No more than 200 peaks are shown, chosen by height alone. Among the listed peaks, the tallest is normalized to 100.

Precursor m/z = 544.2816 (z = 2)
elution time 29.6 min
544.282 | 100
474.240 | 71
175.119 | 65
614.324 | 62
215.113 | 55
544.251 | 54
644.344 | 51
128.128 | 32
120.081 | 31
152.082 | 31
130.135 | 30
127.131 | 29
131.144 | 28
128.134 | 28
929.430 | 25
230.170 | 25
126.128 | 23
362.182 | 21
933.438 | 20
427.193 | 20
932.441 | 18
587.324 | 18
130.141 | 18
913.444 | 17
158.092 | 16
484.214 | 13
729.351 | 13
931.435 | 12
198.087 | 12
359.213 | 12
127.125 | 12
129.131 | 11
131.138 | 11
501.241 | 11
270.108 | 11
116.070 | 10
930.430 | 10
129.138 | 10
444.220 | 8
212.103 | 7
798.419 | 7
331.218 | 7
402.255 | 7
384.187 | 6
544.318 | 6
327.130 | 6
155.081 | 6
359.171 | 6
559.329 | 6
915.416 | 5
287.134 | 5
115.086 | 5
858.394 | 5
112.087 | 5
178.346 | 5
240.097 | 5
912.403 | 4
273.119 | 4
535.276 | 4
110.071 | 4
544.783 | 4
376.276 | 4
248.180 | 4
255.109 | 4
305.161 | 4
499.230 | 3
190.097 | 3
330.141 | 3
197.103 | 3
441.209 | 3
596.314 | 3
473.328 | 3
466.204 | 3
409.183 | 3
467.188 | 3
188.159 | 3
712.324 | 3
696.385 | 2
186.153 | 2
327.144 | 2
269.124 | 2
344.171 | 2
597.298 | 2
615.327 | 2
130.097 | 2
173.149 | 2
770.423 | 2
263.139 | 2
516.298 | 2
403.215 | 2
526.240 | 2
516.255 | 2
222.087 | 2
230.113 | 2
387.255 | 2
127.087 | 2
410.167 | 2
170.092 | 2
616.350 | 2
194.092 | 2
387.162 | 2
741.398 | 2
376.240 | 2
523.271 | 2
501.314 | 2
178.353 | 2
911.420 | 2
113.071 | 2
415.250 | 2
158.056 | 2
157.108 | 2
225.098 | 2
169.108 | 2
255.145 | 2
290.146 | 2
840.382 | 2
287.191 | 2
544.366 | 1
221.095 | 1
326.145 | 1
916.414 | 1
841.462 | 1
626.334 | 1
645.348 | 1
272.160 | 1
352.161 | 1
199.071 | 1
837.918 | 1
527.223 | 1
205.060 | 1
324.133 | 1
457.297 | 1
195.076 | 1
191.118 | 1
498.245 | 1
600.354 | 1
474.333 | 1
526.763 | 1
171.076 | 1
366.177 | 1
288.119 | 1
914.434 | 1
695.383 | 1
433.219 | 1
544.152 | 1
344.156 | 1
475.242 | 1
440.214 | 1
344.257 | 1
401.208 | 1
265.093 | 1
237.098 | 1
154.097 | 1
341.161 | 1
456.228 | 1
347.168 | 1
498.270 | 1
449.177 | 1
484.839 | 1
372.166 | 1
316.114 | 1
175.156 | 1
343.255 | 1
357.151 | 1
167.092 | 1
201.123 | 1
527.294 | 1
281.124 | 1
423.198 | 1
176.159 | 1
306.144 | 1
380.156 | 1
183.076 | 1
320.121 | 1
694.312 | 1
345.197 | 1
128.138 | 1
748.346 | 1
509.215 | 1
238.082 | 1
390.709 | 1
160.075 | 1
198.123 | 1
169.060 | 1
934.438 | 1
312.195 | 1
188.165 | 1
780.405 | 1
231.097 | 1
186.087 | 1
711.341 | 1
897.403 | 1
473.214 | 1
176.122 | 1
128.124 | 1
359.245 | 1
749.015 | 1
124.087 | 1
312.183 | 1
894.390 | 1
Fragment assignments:
y1	175.119
y2	290.146
y3	347.168
y4	444.220
y5	501.241
y6	614.324
y7	729.351
b1	359.213
b2	474.240
b3	587.324
b4	644.344
b5	741.398
b6	798.419
b7	913.444
y1-H2O	157.108
y1-NH3	158.092
y2-NH3	273.119
y3-NH3	330.141
y4-NH3	427.193
y5-NH3	484.214
y6-H2O	596.314
y6-NH3	597.298
y7-H2O	711.341
y7-NH3	712.324
b2-H2O	456.228
b4-H2O	626.334
b6-H2O	780.405
a1	331.218
a3	559.329
a4	616.350
a6	770.423
parent-H2O++	535.276
parent++	544.282
internal GP-CO	127.087
internal GP	155.081
internal GPG	212.103
internal PGD	270.108
internal GPGD	327.130
immonium R-NH3	112.087
whole tag	230.170
reporter	126.128
reporter	127.125
reporter	127.131
reporter	128.124
reporter	128.128
reporter	128.134
reporter	128.138
reporter	129.131
reporter	129.138
reporter	130.135
reporter	130.141
reporter	131.138
reporter	131.144
y1 isotope	176.122
b2 isotope	475.242
parent++ isotope	544.783
y6 isotope	615.327
b4 isotope	645.348
Candidate sequences:
1) (tmt)-EDLGPGDR [0.99]
Modified residues: a TMT 6/10/11-plex tag on the N-terminus | Mass error: -2.0 ppm | Matched intensity: 61% | Bond coverage: 7 of 7 | Source protein: Solute carrier family 38 member 10 (SLC38A10, Q9HBR0) | Residues: 594-601 | Neutral mass: 1086.549 Da | Order taken from the database: none

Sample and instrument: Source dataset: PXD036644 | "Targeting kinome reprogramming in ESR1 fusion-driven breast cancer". The study covers Homo sapiens and Mus musculus. Sample conditions: material: patient-derived xenograft tumor; clinical group: ER-positive breast cancer; fraction: 04. Digested with trypsin. Acquisition details: instrument LTQ Orbitrap, fragmentation HCD.